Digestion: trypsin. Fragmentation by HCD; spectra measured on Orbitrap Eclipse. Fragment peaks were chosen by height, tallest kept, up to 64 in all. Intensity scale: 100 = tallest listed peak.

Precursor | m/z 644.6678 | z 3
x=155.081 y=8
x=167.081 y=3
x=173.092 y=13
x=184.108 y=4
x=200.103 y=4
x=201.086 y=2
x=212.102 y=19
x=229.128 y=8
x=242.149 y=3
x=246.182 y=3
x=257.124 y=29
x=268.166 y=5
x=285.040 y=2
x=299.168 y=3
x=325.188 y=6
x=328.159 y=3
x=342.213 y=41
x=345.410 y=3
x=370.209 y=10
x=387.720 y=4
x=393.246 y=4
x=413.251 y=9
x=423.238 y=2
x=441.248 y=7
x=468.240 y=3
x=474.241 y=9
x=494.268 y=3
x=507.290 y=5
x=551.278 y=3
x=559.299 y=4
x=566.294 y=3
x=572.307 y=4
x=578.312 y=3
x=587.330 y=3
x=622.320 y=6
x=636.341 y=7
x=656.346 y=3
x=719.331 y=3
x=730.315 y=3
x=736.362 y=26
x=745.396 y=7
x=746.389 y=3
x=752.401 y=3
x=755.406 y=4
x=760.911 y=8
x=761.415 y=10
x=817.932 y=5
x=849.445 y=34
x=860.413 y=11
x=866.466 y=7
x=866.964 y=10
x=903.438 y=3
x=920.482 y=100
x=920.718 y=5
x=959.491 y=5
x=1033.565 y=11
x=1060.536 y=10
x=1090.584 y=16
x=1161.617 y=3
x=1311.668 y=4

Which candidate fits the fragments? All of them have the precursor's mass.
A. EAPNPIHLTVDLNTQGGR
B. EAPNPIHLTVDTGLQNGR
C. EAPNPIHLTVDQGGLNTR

Chosen: B (EAPNPIHLTVDTGLQNGR). Matched b and y ions stand at 9 for A, 11 for B and 9 for C.

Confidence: 0.99
Fragment annotation:
173.092 → a_2
201.086 → b_2
474.241 → y_4
578.312 → y_11-H2O(2+)
587.330 → y_5
622.320 → b_6
745.396 → y_7
752.401 → y_14-NH3(2+)
760.911 → y_14(2+)
761.415 → y_14(2+) M+1
817.932 → y_15(2+)
860.413 → y_8
866.466 → y_16(2+)
866.964 → y_16(2+) M+1
959.491 → y_9
1060.536 → y_10